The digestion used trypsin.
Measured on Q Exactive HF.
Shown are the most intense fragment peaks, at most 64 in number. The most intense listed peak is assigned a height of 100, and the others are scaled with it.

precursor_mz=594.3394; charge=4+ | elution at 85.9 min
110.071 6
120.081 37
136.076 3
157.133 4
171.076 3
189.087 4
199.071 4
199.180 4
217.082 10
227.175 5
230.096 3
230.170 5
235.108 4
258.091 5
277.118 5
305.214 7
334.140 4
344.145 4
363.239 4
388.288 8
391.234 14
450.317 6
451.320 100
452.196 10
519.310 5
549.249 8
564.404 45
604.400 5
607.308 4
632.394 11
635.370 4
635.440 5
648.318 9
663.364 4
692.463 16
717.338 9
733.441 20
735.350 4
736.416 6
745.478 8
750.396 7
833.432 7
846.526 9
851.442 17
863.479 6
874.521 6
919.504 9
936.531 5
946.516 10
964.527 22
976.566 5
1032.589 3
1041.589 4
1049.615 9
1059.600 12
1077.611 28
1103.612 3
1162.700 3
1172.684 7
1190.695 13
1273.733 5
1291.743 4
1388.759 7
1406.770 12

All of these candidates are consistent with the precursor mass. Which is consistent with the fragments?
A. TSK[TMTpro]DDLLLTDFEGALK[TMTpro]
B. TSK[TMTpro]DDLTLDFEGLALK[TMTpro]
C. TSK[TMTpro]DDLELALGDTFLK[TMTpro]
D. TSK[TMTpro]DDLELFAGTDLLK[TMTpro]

Which one? A, TSK[TMTpro]DDLLLTDFEGALK[TMTpro]. The b and y ion matches total 12 for A, 7 for B, 6 for C and 6 for D.

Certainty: confident, 99%
Assignments:
imm(F) 120.081
b2-18 171.076
b2 189.087
int. TD-18 199.071
int. LL-28 199.180
int. TD 217.082
int. LL 227.175
int. FE 277.118
intact tag 305.214
int. FEG 334.140
int. DDL 344.145
y1 451.320
y2 564.404
int. SK[TMTpro]D 635.370
y3 635.440
int. K[TMTpro]DD 663.364
y4 692.463
b4 736.416
int. SK[TMTpro]DD 750.396
b5-18 833.432
b5 851.442
a6 936.531
b6-18 946.516
b6 964.527
a7 1049.615
b7-18 1059.600
b7 1077.611
a8 1162.700
b8-18 1172.684
b8 1190.695
b9-18 1273.733
b9 1291.743
b10-18 1388.759
b10 1406.770